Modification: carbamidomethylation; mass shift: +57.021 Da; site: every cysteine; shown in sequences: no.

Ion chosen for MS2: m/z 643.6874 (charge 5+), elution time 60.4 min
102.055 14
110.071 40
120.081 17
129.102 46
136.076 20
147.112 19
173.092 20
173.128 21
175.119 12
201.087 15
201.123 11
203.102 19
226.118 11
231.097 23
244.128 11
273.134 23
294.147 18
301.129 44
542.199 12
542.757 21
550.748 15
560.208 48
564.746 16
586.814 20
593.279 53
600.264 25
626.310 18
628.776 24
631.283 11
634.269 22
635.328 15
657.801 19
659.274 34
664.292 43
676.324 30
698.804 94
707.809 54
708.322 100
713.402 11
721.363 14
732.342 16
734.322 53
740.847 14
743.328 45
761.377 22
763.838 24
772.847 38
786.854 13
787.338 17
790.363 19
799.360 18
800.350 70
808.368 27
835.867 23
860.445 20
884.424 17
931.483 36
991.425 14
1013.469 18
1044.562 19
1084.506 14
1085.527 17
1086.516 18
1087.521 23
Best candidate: HYDSGVQFGHAGASANSETETAEYKNNAMK, probability 90%
Elemental formula: C135H200N40O50S | Calculated monoisotopic mass: 3213.4058 Da | Backbone bonds with an ion: 13 of 29 | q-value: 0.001 | Precursor neutral mass: 3213.401 Da
Fragment assignments: 147.112 y1, 808.368 y14^2, 301.129 b2, 560.208 b5, 659.274 b6, 787.338 b7, 991.425 b9, 564.746 b10^2, 600.264 b11^2, 628.776 b12^2, 664.292 b13^2, 707.809 b14^2, 743.328 b15^2, 800.350 b16^2, 129.102 y1-18, 799.360 y14-18^2, 542.199 b5-18, 698.804 b14-18^2, 734.322 b15-18^2, 273.134 a2, 631.283 a6, 173.092 int TA, 201.087 int AE, 203.102 int ET-28, 226.118 int SGV-18, 231.097 int ET, 244.128 int SGV, 102.055 immonium E, 110.071 immonium H, 120.081 immonium F, 136.076 immonium Y

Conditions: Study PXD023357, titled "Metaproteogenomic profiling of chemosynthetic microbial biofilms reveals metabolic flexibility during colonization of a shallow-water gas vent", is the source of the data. Experimental condition: organism: microbial mat metagenome (Epsilon- and Gammaproteobacteria); material: filamentous microbial biofilm; setting: shallow-water marine gas vent, about 3 m depth; extract: total protein, Laemmli buffer and urea, in-gel trypsin digest; method: label-free nanoLC-MS/MS, C18, Q Exactive HF, data-dependent acquisition. Digestion enzyme: trypsin.